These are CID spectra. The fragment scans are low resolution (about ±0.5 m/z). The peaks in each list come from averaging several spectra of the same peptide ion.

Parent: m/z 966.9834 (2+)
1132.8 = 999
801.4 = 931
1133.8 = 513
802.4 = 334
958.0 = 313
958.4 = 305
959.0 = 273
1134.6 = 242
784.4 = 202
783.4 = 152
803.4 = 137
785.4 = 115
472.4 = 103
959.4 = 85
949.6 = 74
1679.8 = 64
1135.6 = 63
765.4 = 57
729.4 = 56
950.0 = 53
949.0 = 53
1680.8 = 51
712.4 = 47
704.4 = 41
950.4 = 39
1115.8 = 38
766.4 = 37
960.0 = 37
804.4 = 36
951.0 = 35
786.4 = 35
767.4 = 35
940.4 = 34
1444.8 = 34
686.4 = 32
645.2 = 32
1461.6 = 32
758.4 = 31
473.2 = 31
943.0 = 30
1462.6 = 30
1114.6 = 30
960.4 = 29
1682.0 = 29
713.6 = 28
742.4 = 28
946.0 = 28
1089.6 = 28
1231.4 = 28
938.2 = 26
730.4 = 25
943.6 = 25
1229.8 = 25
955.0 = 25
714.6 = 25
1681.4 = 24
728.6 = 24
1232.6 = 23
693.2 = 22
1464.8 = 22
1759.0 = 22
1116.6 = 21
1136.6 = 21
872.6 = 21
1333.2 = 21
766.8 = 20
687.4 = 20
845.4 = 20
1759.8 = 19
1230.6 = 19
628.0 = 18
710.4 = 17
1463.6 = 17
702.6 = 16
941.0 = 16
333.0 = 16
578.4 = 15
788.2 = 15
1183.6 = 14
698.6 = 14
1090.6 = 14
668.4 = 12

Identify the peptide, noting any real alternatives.
- RPSANC(+57.02)DPYAVTEALIR (99%)

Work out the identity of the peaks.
{"472.4": "y4", "702.6": "y6", "872.6": "y8", "1132.8": "y10", "704.4": "y12 2+", "1679.8": "y15", "686.4": "b6", "1461.6": "b13", "1229.8": "y11-H2O", "668.4": "b6-H2O", "783.4": "b7-H2O", "784.4": "b7-NH3", "1444.8": "b13-NH3", "801.4": "b7 or y7", "958.0": "p-H2O 2+", "473.2": "y4 iso1", "785.4": "b7-NH3 iso1", "1133.8": "y10 iso1", "1462.6": "b13 iso1", "1680.8": "y15 iso1"}

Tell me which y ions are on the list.
y4, y6, y8, y10, y12 and y15.

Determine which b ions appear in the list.
b6 and b13.

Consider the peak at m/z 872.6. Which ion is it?
m/z 872.6: y8, the last 8 residues (AVTEALIR), charge 1+.

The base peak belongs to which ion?
At m/z 1132.8 the ion is y10, which denotes the last 10 residues (PYAVTEALIR), charge 1+.